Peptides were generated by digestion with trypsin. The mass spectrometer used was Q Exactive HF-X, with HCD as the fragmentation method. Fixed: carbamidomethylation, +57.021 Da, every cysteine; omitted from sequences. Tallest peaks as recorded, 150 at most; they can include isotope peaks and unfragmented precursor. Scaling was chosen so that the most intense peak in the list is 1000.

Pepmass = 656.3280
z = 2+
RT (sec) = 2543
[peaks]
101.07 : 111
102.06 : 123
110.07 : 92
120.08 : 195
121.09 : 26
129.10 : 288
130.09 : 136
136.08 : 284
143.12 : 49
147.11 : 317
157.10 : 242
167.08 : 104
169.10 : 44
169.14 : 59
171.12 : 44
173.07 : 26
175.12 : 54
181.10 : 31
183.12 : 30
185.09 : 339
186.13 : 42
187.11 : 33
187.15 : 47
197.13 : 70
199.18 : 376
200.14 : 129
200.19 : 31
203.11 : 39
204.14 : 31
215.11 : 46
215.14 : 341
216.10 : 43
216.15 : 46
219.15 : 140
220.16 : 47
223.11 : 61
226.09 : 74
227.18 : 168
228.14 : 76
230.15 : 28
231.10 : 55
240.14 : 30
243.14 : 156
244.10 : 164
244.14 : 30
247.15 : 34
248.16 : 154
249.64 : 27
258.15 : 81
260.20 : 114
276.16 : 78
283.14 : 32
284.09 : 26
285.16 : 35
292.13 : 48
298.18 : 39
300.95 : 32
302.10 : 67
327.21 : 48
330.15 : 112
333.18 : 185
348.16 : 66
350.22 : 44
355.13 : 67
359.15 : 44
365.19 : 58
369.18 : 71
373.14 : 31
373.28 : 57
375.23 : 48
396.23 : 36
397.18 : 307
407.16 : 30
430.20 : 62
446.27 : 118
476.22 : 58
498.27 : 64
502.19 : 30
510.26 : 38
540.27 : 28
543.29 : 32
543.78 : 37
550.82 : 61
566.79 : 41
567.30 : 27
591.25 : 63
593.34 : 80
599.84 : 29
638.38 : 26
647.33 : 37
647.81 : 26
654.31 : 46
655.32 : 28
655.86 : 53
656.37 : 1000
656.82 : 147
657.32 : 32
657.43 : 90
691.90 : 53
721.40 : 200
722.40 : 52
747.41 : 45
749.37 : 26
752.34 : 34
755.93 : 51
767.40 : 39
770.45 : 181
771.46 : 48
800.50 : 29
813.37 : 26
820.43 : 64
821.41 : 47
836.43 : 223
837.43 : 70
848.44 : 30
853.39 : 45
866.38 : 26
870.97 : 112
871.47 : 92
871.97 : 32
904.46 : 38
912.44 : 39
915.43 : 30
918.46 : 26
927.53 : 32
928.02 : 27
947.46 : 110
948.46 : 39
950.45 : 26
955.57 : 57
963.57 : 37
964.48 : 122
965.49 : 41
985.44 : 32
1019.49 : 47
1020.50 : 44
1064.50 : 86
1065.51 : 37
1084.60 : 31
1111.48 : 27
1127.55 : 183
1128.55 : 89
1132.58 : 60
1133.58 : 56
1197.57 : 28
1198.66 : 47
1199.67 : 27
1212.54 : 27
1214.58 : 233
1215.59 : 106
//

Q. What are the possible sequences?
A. PSYQDGAFLGEK (firm, 99%)

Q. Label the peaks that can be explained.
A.
147.11  y_1+
276.16  y_2+
333.18  y_3+
446.27  y_4+
593.34  y_5+
721.40  y_7+
836.43  y_8+
964.48  y_9+
1127.55  y_10+
1214.58  y_11+
185.09  b_2+
348.16  b_3+
476.22  b_4+
591.25  b_5+
866.38  b_8+
129.10  y_1-H2O+
130.09  y_1-NH3+
258.15  y_2-H2O+
947.46  y_9-NH3+
1197.57  y_11-NH3+
167.08  b_2-H2O+
330.15  b_3-H2O+
157.10  a_2+
647.81  prec-NH3++
244.10  int DGA
407.16  int YQD
101.07  immonium Q
102.06  immonium E
120.08  immonium F
136.08  immonium Y
121.09  immonium F isotope
722.40  y_7+ isotope
837.43  y_8+ isotope
948.46  y_9-NH3+ isotope
965.49  y_9+ isotope
1128.55  y_10+ isotope
1215.59  y_11+ isotope

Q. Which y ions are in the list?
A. y1, y2, y3, y4, y5, y7, y8, y9, y10 and y11.

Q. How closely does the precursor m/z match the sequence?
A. By calculation the m/z is 656.3144, which means an error of +20.7 ppm.